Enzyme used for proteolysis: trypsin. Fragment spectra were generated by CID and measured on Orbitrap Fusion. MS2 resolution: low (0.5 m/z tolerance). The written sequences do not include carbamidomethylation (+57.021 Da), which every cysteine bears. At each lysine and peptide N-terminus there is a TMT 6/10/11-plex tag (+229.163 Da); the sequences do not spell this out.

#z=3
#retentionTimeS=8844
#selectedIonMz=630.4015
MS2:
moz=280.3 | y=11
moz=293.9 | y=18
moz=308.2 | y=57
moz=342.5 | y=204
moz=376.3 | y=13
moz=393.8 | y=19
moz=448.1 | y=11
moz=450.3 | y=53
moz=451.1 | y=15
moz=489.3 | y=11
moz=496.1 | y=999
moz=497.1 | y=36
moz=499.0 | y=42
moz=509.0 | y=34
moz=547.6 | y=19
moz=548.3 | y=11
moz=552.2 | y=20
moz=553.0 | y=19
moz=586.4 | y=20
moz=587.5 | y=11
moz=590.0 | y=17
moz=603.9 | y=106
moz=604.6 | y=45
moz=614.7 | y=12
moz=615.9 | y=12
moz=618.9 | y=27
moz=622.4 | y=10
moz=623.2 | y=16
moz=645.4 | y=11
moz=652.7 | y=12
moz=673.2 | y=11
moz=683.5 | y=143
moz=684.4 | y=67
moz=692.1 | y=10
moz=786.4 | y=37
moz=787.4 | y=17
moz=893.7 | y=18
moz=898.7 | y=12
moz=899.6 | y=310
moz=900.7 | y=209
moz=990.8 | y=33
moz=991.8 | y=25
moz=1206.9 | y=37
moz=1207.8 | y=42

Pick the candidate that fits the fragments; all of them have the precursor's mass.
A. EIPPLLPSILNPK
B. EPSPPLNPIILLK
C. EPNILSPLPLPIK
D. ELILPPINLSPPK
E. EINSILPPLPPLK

E fits best. Matches among the b and y ions: 6 for A, 2 for B, 8 for C, 4 for D and 15 for E.

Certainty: 0.99
Fragment matches: 342.5 [y4++], 450.3 [b6++], 496.1 [y7++], 499.0 [b7++], 603.9 [b9++], 683.5 [y4], 684.4 [y4 iso1], 786.4 [b5], 787.4 [b5 iso1], 899.6 [b6], 900.7 [b6 iso1], 990.8 [y7], 991.8 [y7 iso1], 1206.9 [b9]